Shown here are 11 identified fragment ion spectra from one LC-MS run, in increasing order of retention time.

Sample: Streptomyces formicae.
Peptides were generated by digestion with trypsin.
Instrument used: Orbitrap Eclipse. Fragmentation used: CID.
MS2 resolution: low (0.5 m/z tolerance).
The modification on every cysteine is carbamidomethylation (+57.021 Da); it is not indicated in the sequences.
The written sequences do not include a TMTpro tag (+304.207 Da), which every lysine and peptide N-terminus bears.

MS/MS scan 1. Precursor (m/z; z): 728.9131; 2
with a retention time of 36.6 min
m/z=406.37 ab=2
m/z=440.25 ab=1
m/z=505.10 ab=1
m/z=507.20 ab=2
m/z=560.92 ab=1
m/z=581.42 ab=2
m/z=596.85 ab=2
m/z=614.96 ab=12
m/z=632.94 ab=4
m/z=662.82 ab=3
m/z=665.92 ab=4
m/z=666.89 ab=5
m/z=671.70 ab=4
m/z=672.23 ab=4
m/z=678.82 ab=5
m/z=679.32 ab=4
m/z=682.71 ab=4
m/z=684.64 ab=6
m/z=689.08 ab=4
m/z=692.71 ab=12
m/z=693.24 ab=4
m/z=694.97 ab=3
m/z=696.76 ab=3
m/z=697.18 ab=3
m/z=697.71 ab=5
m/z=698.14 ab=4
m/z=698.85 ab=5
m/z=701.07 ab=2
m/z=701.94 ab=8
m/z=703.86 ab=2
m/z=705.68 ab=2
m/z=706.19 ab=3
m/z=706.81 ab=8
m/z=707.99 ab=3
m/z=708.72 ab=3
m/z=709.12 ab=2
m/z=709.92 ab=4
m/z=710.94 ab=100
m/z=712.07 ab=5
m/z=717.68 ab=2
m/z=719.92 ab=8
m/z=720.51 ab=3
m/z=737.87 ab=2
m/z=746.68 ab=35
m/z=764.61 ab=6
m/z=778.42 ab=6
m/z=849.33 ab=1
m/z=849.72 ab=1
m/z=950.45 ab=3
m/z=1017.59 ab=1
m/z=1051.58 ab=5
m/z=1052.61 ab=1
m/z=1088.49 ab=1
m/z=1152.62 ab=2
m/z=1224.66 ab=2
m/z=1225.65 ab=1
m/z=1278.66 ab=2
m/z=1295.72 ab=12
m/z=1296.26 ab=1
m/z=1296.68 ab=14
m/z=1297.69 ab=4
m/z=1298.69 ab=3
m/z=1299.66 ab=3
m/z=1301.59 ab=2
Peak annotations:
440.25,y4
778.42,y8
950.45,y10
1051.58,y11
507.20,b2
679.32,b4
1017.59,b8
719.92,precursor-H2O^2
1052.61,y11+i
Peptide call: TTTAPAAVAHGR
Confidence: good, 90%
Theoretical neutral mass: 1455.8119 Da

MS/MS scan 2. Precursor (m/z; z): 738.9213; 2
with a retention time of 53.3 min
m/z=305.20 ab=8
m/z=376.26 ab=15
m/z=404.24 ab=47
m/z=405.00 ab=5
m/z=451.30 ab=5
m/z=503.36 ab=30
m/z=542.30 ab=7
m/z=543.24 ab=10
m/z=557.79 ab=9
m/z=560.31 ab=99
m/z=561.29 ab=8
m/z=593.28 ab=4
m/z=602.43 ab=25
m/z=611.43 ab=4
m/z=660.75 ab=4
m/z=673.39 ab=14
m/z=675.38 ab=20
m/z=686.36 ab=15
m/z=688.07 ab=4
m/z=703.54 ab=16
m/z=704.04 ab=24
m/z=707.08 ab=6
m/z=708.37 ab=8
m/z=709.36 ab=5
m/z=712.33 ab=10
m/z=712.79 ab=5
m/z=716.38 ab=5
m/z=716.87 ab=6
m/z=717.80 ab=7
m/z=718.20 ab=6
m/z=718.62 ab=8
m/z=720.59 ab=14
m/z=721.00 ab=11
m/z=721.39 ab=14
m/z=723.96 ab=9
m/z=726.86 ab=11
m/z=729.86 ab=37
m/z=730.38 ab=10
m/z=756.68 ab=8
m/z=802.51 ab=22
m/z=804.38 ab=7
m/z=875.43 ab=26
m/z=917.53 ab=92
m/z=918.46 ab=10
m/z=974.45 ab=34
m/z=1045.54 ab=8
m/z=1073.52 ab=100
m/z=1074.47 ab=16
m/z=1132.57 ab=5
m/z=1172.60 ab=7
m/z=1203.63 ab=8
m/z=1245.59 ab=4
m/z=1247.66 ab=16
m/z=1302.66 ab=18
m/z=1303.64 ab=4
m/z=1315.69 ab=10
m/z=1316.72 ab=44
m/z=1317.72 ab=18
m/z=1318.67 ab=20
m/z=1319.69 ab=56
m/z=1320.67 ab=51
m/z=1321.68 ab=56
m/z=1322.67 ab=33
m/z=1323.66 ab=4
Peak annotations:
560.31,y5
675.38,y6
804.38,y7
875.43,y8
974.45,y9
1073.52,y10
404.24,b1
503.36,b2
602.43,b3
673.39,b4
802.51,b5
917.53,b6
1045.54,b7
1132.57,b8
1203.63,b9
1302.66,b10
542.30,y5-H2O
543.24,y5-NH3
376.26,a1
729.86,precursor-H2O^2
561.29,y5+i
918.46,b6+i
1074.47,y10+i
1303.64,b10+i
Peptide call: VVVAEDQSAVR
Confidence: firm, 99%
Theoretical neutral mass: 1475.8268 Da

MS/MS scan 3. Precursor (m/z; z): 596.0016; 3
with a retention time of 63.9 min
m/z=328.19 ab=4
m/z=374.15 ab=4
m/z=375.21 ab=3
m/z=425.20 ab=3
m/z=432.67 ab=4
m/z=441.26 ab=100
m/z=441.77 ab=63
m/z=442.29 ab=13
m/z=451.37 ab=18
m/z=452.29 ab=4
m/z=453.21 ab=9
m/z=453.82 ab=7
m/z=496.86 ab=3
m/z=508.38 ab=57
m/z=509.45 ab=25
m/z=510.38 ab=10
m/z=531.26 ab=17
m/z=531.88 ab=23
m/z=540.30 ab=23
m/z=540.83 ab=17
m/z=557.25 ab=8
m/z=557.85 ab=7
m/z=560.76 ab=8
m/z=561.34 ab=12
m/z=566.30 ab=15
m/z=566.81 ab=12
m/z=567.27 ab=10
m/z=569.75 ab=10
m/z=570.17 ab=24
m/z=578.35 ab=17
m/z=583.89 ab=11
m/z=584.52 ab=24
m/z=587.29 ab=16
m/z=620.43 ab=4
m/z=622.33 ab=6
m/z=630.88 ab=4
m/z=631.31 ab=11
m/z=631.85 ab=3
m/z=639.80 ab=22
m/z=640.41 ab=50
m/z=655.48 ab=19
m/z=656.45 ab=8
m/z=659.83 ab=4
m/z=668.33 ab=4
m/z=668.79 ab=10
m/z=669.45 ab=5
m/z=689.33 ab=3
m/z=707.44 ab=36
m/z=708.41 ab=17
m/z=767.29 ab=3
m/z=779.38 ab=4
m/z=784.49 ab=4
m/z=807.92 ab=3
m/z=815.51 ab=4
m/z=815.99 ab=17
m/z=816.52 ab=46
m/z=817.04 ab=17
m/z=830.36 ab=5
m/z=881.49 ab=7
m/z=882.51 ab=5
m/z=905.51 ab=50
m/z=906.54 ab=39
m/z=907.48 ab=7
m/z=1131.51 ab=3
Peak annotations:
451.37,y1
508.38,y2
655.48,y3
784.49,y4
881.49,y5
441.26,y5^2
540.30,y7^2
583.89,y8^2
620.43,b3
707.44,b4
905.51,b6
453.21,b6^2
1131.51,b8
566.30,b8^2
639.80,b9^2
668.79,b10^2
689.33,b4-H2O
630.88,b9-H2O^2
452.29,y1+i
509.45,y2+i
656.45,y3+i
708.41,b4+i
882.51,y5+i
Peptide call: DVTSPTPEFGK
Confidence: firm, 99%
Theoretical neutral mass: 1784.9806 Da

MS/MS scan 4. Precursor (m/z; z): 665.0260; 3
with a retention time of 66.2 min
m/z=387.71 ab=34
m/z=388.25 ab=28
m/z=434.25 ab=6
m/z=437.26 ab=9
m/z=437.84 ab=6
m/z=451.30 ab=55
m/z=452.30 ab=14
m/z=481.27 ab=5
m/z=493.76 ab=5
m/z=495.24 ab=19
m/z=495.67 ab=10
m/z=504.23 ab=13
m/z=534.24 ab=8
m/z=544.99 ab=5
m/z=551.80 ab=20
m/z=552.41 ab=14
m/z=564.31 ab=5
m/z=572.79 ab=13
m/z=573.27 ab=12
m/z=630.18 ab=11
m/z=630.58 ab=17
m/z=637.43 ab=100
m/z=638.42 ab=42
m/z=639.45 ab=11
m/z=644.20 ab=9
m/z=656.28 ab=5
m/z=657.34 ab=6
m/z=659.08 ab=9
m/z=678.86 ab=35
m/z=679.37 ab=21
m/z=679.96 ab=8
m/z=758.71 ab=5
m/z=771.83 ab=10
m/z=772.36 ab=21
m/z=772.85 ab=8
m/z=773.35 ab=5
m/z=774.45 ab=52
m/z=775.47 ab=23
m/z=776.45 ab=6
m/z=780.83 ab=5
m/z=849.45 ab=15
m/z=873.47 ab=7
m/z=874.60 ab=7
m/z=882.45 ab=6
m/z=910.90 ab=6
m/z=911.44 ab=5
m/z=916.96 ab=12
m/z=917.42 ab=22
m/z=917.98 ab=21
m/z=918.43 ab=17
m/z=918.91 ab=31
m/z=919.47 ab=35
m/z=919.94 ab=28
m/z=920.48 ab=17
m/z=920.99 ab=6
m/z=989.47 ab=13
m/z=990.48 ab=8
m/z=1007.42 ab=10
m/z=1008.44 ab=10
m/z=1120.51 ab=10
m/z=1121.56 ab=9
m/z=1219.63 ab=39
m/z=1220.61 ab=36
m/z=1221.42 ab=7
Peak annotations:
451.30,y1
637.43,y2
774.45,y3
387.71,y3^2
873.47,y4
437.26,y4^2
493.76,y5^2
572.79,y7^2
434.25,b1
849.45,b6
1007.42,b8
504.23,b8^2
1120.51,b9
1219.63,b10
678.86,b11^2
772.36,b12^2
989.47,b8-H2O
495.24,b8-H2O^2
551.80,b9-H2O^2
659.08,precursor-H2O^3
452.30,y1+i
638.42,y2+i
775.47,y3+i
990.48,b8-H2O+i
1121.56,b9+i
1220.61,b10+i
Peptide call: EGGDGEGTLVHWK
Confidence: firm, 99%
Theoretical neutral mass: 1992.0562 Da

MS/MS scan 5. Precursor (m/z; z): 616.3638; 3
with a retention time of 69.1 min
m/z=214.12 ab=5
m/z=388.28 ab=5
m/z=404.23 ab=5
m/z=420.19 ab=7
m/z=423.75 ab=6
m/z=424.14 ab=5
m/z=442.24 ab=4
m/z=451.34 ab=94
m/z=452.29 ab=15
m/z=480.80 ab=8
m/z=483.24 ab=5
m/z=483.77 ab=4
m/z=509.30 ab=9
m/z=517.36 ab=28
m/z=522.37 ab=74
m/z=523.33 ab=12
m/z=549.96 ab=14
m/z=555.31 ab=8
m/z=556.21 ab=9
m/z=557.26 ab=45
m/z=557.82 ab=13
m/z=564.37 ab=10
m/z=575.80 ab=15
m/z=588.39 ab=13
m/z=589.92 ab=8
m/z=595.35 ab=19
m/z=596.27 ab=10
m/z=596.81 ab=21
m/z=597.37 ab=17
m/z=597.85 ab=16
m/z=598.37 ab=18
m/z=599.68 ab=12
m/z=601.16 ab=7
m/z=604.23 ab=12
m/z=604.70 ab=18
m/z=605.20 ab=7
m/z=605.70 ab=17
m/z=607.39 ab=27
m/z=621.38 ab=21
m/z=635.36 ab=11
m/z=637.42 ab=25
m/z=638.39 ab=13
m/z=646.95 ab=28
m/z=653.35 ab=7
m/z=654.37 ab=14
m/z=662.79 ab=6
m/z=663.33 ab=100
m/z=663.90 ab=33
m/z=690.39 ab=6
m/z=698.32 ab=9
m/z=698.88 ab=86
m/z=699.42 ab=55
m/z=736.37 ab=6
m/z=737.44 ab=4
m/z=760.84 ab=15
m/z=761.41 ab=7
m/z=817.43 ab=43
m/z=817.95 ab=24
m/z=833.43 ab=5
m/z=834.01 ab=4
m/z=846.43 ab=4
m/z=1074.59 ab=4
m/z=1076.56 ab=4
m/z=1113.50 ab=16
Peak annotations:
451.34,y1
522.37,y2
621.38,y3
1113.50,b8
557.26,b8^2
663.33,b10^2
698.88,b11^2
654.37,b10-H2O^2
452.29,y1+i
523.33,y2+i
Peptide call: TVATSYEGIVAK
Confidence: good, 90%
Theoretical neutral mass: 1846.0697 Da

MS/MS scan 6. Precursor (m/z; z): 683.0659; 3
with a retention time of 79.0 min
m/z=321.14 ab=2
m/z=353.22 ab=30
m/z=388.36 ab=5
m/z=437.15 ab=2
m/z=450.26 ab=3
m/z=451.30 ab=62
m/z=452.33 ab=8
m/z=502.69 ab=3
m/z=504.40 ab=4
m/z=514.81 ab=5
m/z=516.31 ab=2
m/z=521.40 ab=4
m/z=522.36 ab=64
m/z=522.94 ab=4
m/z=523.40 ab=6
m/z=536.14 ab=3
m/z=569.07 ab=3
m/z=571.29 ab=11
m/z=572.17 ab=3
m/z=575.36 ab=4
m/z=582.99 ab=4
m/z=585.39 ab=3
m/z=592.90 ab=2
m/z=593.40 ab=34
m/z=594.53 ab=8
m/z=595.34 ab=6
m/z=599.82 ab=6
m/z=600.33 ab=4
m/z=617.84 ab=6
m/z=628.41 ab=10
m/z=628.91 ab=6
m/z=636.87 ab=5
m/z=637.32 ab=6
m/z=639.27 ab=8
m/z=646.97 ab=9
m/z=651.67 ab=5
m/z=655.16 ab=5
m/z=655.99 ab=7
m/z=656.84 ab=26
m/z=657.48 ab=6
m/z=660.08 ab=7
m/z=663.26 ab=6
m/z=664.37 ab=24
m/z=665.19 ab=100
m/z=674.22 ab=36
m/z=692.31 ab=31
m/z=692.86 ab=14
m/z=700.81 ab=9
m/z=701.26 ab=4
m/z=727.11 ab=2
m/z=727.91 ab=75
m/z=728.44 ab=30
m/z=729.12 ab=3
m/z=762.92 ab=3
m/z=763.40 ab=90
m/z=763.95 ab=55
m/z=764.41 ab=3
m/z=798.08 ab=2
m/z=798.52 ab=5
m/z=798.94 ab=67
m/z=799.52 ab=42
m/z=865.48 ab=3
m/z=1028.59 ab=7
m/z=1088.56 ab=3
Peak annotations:
451.30,y1
522.36,y2
593.40,y3
664.37,y4
865.48,b6
1028.59,b7
571.29,b8^2
599.82,b9^2
628.41,b10^2
656.84,b11^2
692.31,b12^2
727.91,b13^2
763.40,b14^2
798.94,b15^2
504.40,y2-H2O
575.36,y3-H2O
452.33,y1+i
594.53,y3+i
Peptide call: YVGGALYLGGGAAAAK
Confidence: good, 90%
Theoretical neutral mass: 2046.1759 Da

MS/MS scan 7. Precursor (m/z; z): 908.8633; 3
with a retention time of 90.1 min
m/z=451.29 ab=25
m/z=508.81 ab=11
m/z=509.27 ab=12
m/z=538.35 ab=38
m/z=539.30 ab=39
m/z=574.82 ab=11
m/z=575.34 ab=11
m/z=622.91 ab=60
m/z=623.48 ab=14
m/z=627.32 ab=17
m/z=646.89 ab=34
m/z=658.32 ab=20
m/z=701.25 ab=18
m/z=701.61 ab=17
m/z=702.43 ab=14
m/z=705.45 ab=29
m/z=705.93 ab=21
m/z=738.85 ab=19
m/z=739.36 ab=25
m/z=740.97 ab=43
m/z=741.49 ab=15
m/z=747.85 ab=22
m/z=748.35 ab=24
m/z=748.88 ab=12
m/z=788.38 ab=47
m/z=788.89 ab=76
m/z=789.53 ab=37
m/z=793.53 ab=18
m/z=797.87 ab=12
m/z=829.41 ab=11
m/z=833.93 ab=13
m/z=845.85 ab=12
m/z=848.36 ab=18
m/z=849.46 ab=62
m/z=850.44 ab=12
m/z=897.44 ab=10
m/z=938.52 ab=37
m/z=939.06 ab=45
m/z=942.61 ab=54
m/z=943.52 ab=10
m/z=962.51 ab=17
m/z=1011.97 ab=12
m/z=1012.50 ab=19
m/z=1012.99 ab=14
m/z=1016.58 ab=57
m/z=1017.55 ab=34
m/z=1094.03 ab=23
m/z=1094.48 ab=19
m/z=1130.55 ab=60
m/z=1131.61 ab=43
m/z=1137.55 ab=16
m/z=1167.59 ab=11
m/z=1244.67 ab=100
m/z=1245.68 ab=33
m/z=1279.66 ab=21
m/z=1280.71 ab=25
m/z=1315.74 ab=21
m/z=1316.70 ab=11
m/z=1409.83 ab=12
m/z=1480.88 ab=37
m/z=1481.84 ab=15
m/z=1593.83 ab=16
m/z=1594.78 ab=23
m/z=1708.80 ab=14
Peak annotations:
451.29,y1
849.46,y5
962.51,y6
1244.67,y9
622.91,y9^2
1315.74,y10
658.32,y10^2
829.41,b6
942.61,b7
1409.83,b12
705.45,b12^2
1480.88,b13
740.97,b13^2
939.06,b17^2
1130.55,y8-NH3
646.89,b11-H2O^2
1137.55,b21^2 or y20-H2O^2
850.44,y5+i
943.52,b7+i
1131.61,y8-NH3+i
1245.68,y9+i
1316.70,y10+i
1481.84,b13+i
Peptide call: AGTPVVLPLTGVAPGQLPDDAK
Confidence: good, 90%
Theoretical neutral mass: 2723.5719 Da

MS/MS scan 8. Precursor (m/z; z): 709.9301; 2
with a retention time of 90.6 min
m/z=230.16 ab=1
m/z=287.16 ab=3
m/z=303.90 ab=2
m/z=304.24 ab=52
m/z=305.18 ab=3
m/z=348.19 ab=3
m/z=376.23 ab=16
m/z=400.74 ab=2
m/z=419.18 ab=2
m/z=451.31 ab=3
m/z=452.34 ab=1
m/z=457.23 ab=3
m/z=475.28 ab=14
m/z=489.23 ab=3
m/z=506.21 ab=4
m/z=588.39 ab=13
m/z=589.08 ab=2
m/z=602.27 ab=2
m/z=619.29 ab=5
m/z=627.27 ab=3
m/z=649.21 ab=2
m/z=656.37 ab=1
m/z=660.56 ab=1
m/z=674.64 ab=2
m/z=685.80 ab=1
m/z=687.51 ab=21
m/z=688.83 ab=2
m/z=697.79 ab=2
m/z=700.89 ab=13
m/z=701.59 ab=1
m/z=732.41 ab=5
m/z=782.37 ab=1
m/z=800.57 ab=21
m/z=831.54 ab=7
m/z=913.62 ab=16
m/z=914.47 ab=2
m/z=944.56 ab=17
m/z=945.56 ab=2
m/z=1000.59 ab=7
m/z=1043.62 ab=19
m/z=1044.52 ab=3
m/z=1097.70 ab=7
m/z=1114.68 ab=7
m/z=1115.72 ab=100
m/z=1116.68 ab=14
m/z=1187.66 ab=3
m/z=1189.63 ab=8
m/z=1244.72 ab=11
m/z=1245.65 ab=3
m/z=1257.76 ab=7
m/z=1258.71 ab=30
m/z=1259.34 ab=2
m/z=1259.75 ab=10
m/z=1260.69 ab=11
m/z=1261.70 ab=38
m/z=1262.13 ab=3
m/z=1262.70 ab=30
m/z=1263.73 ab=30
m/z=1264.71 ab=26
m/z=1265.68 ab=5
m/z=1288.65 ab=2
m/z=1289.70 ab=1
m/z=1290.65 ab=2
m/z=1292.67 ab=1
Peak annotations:
304.24,y2
419.18,y3
506.21,y4
619.29,y5
732.41,y6
831.54,y7
944.56,y8
1043.62,y9
376.23,b1
475.28,b2
588.39,b3
687.51,b4
800.57,b5
913.62,b6
1000.59,b7
1115.72,b8
1244.72,b9
287.16,y2-NH3
489.23,y4-NH3
602.27,y5-NH3
457.23,b2-H2O
1097.70,b8-H2O
348.19,a1
700.89,precursor-H2O^2
914.47,b6+i
945.56,y8+i
1044.52,y9+i
1116.68,b8+i
1245.65,b9+i
Peptide call: AVLVLLSDER
Confidence: good, 90%
Also possible: AVLVILSDER [speculative, 5%]
Theoretical neutral mass: 1417.8465 Da

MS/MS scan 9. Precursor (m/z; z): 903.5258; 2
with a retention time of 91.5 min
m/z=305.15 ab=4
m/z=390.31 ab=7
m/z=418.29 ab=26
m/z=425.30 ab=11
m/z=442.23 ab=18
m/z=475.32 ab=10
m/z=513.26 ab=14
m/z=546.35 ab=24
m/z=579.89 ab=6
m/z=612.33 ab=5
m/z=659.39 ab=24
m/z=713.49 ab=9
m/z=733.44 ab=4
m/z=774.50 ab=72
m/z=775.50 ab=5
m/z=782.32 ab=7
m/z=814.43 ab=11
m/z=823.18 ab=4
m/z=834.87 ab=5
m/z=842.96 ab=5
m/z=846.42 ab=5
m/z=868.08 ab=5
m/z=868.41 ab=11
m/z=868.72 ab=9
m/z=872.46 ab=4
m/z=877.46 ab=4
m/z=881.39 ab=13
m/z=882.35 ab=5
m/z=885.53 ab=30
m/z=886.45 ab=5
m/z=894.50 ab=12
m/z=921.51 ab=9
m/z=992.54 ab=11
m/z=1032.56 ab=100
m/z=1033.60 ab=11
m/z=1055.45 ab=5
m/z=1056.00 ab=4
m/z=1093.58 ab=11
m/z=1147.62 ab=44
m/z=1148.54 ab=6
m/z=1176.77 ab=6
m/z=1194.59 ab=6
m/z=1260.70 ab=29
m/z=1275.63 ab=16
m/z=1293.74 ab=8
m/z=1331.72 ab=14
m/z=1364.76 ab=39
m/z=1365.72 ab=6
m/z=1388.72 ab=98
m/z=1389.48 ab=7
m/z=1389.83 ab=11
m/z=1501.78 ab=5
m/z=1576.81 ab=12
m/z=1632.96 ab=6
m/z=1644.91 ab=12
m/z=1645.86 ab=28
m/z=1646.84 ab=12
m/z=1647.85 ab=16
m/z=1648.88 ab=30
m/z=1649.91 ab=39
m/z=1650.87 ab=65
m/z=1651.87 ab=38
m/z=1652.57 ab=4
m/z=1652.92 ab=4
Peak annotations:
442.23,y4
513.26,y5
612.33,y6
713.49,y7
814.43,y8
885.53,y9
1032.56,y10
1147.62,y11
1260.70,y12
1331.72,y13
1388.72,y14
418.29,b1
475.32,b2
546.35,b3
659.39,b4
774.50,b5
921.51,b6
992.54,b7
1093.58,b8
1194.59,b9
1293.74,b10
1364.76,b11
425.30,y4-NH3
868.41,y9-NH3
1176.77,b9-H2O
1275.63,b10-H2O
1501.78,b13-NH3
390.31,a1
894.50,precursor-H2O^2
775.50,b5+i
886.45,y9+i
1033.60,y10+i
1148.54,y11+i
1365.72,b11+i
Peptide call: LGAIDFATTVAPGLR
Confidence: firm, 99%
Theoretical neutral mass: 1805.0372 Da

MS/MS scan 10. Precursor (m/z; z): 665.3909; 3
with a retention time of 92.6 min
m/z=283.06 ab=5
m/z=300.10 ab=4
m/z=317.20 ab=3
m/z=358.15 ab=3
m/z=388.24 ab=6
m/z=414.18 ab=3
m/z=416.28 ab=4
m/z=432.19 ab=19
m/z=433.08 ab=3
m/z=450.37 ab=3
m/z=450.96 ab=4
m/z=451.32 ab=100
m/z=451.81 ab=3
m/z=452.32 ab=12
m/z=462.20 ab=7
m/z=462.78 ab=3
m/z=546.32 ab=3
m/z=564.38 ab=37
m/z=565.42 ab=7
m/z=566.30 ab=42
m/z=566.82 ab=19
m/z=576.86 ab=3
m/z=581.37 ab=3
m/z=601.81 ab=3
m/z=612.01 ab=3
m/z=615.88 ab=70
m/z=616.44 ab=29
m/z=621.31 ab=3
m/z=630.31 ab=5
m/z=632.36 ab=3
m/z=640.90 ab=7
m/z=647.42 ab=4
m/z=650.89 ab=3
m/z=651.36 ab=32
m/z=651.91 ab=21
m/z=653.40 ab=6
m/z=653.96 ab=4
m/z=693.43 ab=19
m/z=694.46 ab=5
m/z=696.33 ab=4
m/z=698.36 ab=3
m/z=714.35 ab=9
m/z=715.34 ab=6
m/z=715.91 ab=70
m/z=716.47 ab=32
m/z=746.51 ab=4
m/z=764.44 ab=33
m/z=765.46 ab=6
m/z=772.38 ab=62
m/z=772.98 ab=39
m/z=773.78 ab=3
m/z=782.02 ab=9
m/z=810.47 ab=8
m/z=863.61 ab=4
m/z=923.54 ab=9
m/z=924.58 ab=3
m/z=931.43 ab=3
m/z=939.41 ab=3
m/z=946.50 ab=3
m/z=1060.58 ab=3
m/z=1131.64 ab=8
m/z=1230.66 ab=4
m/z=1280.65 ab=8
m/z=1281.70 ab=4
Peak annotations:
451.32,y1
564.38,y2
693.43,y3
764.44,y4
863.61,y5
432.19,y5^2
946.50,b6
1060.58,b7
1131.64,b8
566.30,b8^2
1230.66,b9
615.88,b9^2
651.36,b10^2
715.91,b11^2
772.38,b12^2
746.51,y4-H2O
565.42,y2+i
694.46,y3+i
765.46,y4+i
Peptide call: VIGEGWNAVAELK
Confidence: firm, 99%
Theoretical neutral mass: 1993.1494 Da

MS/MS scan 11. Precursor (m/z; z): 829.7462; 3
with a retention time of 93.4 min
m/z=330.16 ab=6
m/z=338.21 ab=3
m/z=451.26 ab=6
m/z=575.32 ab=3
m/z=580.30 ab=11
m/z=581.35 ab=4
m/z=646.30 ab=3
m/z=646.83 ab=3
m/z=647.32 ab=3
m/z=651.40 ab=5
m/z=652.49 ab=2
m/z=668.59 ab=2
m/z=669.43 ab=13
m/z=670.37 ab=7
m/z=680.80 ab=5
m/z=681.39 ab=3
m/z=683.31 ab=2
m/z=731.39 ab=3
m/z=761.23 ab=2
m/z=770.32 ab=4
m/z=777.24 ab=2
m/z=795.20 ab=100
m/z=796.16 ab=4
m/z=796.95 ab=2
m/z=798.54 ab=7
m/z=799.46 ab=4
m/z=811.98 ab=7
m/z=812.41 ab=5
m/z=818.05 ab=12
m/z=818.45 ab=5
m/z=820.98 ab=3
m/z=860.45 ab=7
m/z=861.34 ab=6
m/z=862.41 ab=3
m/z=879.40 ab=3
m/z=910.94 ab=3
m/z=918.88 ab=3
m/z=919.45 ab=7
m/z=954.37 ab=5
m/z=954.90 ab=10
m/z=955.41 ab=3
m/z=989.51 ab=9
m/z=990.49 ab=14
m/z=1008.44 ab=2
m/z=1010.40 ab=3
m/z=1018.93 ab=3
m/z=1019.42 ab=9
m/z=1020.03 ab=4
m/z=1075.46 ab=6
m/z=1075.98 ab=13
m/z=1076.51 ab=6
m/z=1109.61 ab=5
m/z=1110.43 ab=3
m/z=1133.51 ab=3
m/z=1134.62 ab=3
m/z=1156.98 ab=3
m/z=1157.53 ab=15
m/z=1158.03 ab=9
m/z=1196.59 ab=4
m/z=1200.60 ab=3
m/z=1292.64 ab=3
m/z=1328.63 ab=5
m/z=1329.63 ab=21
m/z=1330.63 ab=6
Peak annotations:
338.21,y2
451.26,y3
580.30,y4
651.40,y5
879.40,y7
1008.44,y8
1109.61,y9
1196.59,y10
1133.51,b7
954.90,b15^2
1019.42,b16^2
1075.98,b17^2
1157.53,b18^2
990.49,y8-H2O
581.35,y4+i
652.49,y5+i
1110.43,y9+i
Peptide call: LWLDDGEGTSTEDLAELYR
Confidence: good, 90%
Theoretical neutral mass: 2486.2138 Da